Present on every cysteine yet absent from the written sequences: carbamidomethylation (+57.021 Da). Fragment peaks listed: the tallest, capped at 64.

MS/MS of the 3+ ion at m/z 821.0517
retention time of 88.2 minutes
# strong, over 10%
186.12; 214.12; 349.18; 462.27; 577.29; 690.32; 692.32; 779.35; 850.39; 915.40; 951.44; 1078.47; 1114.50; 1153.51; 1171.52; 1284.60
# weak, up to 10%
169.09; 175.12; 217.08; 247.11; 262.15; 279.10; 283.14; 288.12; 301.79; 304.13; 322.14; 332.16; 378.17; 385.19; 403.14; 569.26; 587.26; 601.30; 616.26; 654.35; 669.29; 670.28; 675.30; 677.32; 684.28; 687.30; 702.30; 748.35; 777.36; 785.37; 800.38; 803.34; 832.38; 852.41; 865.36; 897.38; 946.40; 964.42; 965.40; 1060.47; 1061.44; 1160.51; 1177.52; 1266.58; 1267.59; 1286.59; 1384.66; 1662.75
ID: NVSEADALDYVLGYTASN(deam)DISSR [0.99]
Chemical formula: C104H161N27O42
Error: +1.6 ppm
Bonds covered: 18 of 22
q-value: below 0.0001
Source protein: Fumarylacetoacetase-like C-terminal domain-containing protein (SMACR_01852, A0A8S9A0D3)
Fragment annotation:
mz,ion
175.12,y1
186.12,a2
214.12,b2
217.08,int SE
262.15,y2
279.10,int DY
283.14,b3-H2O
288.12,int SEA
304.13,int GYT-H2O
322.14,int GYT
332.16,y3-NH3
349.18,y3
378.17,int DYV
403.14,int SEAD
462.27,y4
577.29,y5
616.26,b6
669.29,b7-H2O
675.30,y6-NH3
687.30,b7
692.32,y6
779.35,y7
800.38,b8
832.38,y8-H2O
850.39,y8
915.40,b9
951.44,y9
1061.44,b10-NH3
1078.47,b10
1114.50,y10
1153.51,y11-H2O
1160.51,b11-NH3
1171.52,y11
1284.60,y12

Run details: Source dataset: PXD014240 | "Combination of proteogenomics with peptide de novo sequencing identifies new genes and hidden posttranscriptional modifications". Species: Sordaria macrospora. Conditions of this sample: strain: R19027 (wild type); genotype: wild type; genome: PRJNA391581; material: mycelium; time: 7 days; medium: BMM liquid medium; method: trypsin digestion, pH 8. Digestion protease: trypsin.